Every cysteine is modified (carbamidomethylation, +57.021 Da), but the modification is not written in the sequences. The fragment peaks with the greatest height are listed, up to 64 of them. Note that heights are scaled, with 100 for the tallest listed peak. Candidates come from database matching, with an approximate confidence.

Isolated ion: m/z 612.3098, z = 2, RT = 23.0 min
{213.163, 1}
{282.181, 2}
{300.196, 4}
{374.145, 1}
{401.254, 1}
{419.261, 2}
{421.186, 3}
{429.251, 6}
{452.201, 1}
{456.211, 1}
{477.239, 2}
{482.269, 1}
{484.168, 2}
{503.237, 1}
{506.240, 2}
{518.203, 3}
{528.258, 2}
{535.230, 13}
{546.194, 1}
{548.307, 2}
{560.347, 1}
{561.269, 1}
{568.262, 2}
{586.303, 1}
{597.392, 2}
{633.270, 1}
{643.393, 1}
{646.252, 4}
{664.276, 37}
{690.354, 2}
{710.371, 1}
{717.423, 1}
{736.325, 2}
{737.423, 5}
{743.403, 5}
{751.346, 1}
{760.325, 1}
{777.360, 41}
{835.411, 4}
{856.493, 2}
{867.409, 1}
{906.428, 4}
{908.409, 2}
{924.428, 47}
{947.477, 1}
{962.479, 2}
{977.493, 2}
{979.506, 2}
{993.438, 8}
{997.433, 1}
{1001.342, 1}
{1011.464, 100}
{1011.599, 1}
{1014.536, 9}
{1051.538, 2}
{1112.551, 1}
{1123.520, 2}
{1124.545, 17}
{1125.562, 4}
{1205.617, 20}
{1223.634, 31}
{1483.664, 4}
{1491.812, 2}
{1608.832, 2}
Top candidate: VLSFIENCNK 99%
Mods: only the fixed ones
Elemental formula: C53H86N14O17S
Monoisotopic mass: 1222.6016 Da
Error: +2.8 ppm
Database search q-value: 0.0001
Observed mass: 1222.605 Da
Order taken from the database: C8-K10
Peaks accounted for:
{213.163, 1} b2
{282.181, 2} b3-H2O
{300.196, 4} b3
{374.145, 1} unknown
{401.254, 1} unknown
{419.261, 2} unknown
{421.186, 3} y3
{429.251, 6} b4-H2O
{452.201, 1} unknown
{456.211, 1} unknown
{477.239, 2} internal SFIE
{482.269, 1} unknown
{484.168, 2} unknown
{503.237, 1} unknown
{506.240, 2} y8++
{518.203, 3} y4-NH3
{528.258, 2} unknown
{535.230, 13} y4
{546.194, 1} unknown
{548.307, 2} unknown
{560.347, 1} b5
{561.269, 1} unknown
{568.262, 2} unknown
{586.303, 1} unknown
{597.392, 2} unknown
{633.270, 1} unknown
{643.393, 1} unknown
{646.252, 4} unknown
{664.276, 37} y5
{690.354, 2} unknown
{710.371, 1} unknown
{717.423, 1} unknown
{736.325, 2} unknown
{737.423, 5} unknown
{743.403, 5} unknown
{751.346, 1} unknown
{760.325, 1} y6-NH3
{777.360, 41} y6
{835.411, 4} unknown
{856.493, 2} unknown
{867.409, 1} unknown
{906.428, 4} y7-H2O
{908.409, 2} unknown
{924.428, 47} y7
{947.477, 1} unknown
{962.479, 2} unknown
{977.493, 2} unknown
{979.506, 2} unknown
{993.438, 8} y8-H2O
{997.433, 1} unknown
{1001.342, 1} unknown
{1011.464, 100} y8
{1011.599, 1} unknown
{1014.536, 9} unknown
{1051.538, 2} unknown
{1112.551, 1} unknown
{1123.520, 2} unknown
{1124.545, 17} y9
{1125.562, 4} unknown
{1205.617, 20} unknown
{1223.634, 31} unknown
{1483.664, 4} unknown
{1491.812, 2} unknown
{1608.832, 2} unknown

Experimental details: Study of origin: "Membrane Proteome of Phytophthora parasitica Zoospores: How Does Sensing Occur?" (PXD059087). The sample material stems from Phytophthora nicotianae. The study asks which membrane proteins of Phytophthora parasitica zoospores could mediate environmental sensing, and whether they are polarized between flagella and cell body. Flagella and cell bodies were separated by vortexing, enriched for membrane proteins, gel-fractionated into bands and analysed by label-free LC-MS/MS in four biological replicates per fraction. Proteolysis was carried out with trypsin. MS instrument: timsTOF Pro.